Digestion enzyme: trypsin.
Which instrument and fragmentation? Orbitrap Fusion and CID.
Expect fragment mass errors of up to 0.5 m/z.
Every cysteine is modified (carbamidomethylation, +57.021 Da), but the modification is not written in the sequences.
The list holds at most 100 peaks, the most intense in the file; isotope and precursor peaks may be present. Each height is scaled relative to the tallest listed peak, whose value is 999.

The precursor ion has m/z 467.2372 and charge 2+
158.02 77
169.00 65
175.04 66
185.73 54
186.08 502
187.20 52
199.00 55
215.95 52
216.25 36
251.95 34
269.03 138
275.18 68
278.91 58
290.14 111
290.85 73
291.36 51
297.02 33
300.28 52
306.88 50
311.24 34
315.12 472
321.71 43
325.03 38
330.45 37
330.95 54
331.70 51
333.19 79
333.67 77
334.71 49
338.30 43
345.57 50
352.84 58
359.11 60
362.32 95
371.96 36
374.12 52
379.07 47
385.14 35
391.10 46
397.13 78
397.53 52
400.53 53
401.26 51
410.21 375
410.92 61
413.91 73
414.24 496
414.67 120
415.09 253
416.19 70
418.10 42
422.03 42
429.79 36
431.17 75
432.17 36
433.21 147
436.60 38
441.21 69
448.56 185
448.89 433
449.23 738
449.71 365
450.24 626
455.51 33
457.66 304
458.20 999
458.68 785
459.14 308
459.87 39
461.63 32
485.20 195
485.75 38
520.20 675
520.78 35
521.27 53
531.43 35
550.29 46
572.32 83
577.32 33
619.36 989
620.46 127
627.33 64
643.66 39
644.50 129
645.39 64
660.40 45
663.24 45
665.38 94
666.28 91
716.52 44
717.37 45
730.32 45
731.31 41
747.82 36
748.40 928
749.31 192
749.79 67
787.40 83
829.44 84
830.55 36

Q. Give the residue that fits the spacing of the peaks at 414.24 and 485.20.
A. Peak-to-peak difference 70.96; matches alanine (A), residue mass 71.04.

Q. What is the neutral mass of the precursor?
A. Subtract 1.00728 from the m/z and multiply the result by 2: 932.460 Da.

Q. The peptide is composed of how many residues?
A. 9 residues.

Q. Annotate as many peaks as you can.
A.
m/z 169.00: b(2)-NH3
m/z 186.08: b(2)
m/z 275.18: y(2)
m/z 297.02: b(3)-H2O
m/z 315.12: b(3)
m/z 362.32: y(3)
m/z 397.13: b(4)-NH3
m/z 410.21: y(8) 2+
m/z 414.24: b(4)
m/z 449.23: y(4)
m/z 458.20: prec-H2O 2+
m/z 485.20: b(5)
m/z 520.20: y(5)
m/z 572.32: b(6)
m/z 619.36: y(6)
m/z 620.46: y(6) isotope
m/z 748.40: y(7)
m/z 749.31: y(7) isotope
m/z 787.40: b(8)

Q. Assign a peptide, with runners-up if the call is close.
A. NAEVASSQK (firm)

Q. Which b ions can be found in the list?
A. b2, b3, b4, b5, b6 and b8.

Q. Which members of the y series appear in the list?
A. y2, y3, y4, y5, y6, y7 and y8.

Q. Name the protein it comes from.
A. Polyglutamine-binding protein 1 (At2g41020, Q67ZZ1), residues 431 to 439; number of other genes with the same peptide: 6.

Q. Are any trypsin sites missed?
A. None.